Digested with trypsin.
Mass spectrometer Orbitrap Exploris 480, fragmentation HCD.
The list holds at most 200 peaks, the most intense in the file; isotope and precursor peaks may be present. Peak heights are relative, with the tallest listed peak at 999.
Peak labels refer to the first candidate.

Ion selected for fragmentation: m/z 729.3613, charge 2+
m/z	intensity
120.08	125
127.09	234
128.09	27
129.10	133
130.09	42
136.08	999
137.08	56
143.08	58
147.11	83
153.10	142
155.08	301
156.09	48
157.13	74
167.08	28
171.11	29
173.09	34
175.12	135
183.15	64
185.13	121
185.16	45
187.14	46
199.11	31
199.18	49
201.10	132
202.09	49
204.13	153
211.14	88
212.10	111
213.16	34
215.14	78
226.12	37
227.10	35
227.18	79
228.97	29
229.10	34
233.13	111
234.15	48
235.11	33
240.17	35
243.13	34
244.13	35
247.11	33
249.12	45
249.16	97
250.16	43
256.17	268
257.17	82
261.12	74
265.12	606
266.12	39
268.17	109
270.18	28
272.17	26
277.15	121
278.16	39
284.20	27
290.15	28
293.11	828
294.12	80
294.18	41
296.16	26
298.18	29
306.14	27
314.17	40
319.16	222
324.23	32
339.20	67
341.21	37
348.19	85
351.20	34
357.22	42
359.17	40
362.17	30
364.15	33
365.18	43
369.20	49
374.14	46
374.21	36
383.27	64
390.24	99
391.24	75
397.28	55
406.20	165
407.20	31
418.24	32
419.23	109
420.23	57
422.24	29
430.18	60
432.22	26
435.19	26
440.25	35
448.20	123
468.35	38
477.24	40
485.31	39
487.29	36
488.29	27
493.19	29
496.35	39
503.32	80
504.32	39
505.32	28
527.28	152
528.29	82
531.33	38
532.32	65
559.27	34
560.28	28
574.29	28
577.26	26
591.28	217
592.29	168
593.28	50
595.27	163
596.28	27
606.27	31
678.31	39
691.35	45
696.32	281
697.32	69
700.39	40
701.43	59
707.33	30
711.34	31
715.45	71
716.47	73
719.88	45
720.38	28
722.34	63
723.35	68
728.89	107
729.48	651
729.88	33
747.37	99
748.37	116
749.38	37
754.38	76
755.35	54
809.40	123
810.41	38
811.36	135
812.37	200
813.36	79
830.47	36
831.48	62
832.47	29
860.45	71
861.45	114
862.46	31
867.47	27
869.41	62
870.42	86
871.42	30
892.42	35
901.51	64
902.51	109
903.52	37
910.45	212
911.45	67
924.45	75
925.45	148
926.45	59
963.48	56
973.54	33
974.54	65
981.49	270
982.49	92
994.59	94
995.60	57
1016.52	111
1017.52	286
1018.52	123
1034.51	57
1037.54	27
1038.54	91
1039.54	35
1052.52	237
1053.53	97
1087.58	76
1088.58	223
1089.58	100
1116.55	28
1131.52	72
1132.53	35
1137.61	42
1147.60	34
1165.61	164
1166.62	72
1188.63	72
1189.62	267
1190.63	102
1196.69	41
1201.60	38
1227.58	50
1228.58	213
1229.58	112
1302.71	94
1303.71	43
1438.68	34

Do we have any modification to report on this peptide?
Yes, it carries deamidation on N11.

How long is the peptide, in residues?
Residues: 13.

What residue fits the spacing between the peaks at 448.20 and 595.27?
The distance between the peaks is 147.07, which fits the residue mass of phenylalanine (F), 147.07.

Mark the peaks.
[(120.08, "F immonium"), (129.10, "y1-H2O"), (130.09, "y1-NH3"), (136.08, "Y immonium"), (137.08, "Y immonium M+1"), (147.11, "y1"), (204.13, "y2"), (226.12, "int AAT-H2O"), (244.13, "int AAT"), (256.17, "int LAA"), (257.17, "int LAA M+1"), (265.12, "a2"), (266.12, "a2 M+1"), (293.11, "b2"), (294.12, "b2 M+1"), (296.16, "int ELA-H2O"), (314.17, "int ELA"), (319.16, "y3"), (406.20, "b3"), (407.20, "b3 M+1"), (448.20, "y4"), (477.24, "b4"), (493.19, "int TFEN[Deamidated]"), (577.26, "y5-H2O"), (595.27, "y5"), (596.28, "y5 M+1"), (678.31, "y6-H2O"), (696.32, "y6"), (697.32, "y6 M+1"), (809.40, "y7"), (810.41, "y7 M+1"), (910.45, "y8"), (911.45, "y8 M+1"), (963.48, "y9-H2O"), (981.49, "y9"), (982.49, "y9 M+1"), (1034.51, "y10-H2O"), (1052.52, "y10"), (1053.53, "y10 M+1"), (1147.60, "y11-H2O"), (1165.61, "y11"), (1166.62, "y11 M+1")]

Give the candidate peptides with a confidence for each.
YELAATITFEN[Deamidated]GK, confident